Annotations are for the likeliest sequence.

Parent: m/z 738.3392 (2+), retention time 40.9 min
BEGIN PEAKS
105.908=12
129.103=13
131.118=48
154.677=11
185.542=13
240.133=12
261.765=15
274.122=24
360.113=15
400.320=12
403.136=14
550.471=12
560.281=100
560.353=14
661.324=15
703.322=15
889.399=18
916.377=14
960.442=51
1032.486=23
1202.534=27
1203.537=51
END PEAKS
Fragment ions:
  274.122 b2
  403.136 int C[Carbamidomethyl]GNA
  560.281 y5
  661.324 y6
  889.399 y8
  916.377 b9
  960.442 y9
  1202.534 y12
Best match: LC[Carbamidomethyl]GNAANNTPSSNR
P(correct): 0.90
PTMs: carbamidomethylation on C2
Formula: C56H94N22O23S
Theoretical neutral mass: 1474.6583 Da
From protein: HECT-type E3 ubiquitin transferase (TRIADDRAFT_56425, B3RY36)
Protein positions: 148-161
Precursor neutral mass: 1474.664 Da
Residues whose order the peaks leave open: L1-C2, G3-A5, P10-R14

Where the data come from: In terms of species, the sample is from Trichoplax sp. H2. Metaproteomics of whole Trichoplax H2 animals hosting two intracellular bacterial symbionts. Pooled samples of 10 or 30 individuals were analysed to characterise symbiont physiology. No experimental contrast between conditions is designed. The sample: material: whole animals. Enzyme used for proteolysis: trypsin. MS2 spectra: HCD, acquired on Q Exactive.